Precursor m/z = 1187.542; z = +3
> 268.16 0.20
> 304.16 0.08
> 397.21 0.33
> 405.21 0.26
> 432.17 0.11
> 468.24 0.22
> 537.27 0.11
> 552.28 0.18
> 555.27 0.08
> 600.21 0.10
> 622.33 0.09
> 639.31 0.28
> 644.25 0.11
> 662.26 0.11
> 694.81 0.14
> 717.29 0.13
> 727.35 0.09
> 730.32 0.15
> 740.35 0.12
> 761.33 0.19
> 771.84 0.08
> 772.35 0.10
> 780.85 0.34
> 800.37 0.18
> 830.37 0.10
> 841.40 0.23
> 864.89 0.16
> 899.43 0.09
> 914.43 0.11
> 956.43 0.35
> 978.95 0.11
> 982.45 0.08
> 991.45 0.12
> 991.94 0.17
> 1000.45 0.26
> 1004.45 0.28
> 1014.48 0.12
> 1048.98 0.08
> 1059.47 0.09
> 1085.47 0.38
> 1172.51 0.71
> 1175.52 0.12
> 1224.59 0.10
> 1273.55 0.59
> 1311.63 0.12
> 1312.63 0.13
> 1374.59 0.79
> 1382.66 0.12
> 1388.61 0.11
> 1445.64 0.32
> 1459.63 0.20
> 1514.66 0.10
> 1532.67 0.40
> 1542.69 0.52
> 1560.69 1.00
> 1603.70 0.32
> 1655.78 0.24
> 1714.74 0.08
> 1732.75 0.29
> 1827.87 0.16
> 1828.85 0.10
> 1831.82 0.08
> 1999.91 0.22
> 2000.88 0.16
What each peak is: 268.16 = int PAV, 304.16 = y2, 397.21 = int PAVE, 405.21 = y3, 468.24 = int PAVEA, 552.28 = y4, 555.27 = int PAVEAS, 639.31 = y5, 740.35 = y6, 772.35 = b15-H2O++, 841.40 = y7, 956.43 = y8, 991.45 = y19-H2O++, 991.94 = y19-NH3++, 1000.45 = y19++, 1085.47 = y9, 1172.51 = y10, 1273.55 = y11, 1374.59 = y12, 1445.64 = y13, 1514.66 = y14-H2O, 1532.67 = y14, 1603.70 = y15, 1714.74 = y16-H2O, 1732.75 = y16, 1828.85 = b18, 1831.82 = y17, 1999.91 = y19
Possible identities:
1. SDATTEVK[Carboxymethyl]DPATDATPAVEASATTSEDTTSFTER	long shot
Observed mass: 3559.604 Da

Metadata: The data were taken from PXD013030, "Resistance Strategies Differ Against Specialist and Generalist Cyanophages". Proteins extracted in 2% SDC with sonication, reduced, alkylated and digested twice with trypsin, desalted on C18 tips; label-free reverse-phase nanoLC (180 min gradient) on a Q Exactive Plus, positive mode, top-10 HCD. Recorded for this sample: organism: Synechococcus; treatment: cyanophage infection. Digestion of the proteins employed trypsin. These are HCD spectra.